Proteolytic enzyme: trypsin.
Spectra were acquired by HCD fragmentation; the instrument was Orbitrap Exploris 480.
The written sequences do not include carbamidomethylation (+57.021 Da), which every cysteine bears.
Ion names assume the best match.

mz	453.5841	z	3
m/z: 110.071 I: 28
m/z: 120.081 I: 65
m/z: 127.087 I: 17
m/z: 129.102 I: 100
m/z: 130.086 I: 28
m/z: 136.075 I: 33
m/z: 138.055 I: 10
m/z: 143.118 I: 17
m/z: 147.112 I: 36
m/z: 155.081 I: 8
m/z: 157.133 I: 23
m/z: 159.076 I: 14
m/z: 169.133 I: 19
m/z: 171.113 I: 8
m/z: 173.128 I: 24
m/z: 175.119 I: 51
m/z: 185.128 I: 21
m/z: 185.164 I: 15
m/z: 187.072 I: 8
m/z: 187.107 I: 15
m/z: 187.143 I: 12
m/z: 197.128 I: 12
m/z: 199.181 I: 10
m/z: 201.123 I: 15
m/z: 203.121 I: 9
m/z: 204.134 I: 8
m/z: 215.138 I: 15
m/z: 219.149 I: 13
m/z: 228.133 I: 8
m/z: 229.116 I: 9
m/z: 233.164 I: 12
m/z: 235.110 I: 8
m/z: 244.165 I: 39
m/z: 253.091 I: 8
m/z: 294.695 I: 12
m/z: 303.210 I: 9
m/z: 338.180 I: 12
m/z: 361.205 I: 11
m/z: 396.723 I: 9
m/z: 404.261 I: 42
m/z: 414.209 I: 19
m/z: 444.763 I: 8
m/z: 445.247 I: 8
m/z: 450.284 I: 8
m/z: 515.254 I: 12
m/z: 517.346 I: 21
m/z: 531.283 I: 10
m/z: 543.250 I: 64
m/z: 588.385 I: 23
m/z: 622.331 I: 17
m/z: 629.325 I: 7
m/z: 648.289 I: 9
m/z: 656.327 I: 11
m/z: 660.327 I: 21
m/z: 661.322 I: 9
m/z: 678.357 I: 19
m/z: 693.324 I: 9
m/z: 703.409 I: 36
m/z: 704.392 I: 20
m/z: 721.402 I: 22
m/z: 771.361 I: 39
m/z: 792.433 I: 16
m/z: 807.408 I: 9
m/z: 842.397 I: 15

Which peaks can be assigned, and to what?
y(1) +R 175.119, y(2) +K 303.210, y(3) +T 404.261, y(4) +L 517.346, y(5) +A 588.385, y(5) 2+ 294.695, y(6) +D 703.409, b(3) +RQE 414.209, b(4) +E 543.250, b(5) +I 656.327, b(6) +D 771.361, b(7) +A 842.397, a(4) 515.254

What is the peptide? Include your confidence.
RQEEIDALTKR
Confidence in the match: confident, 99%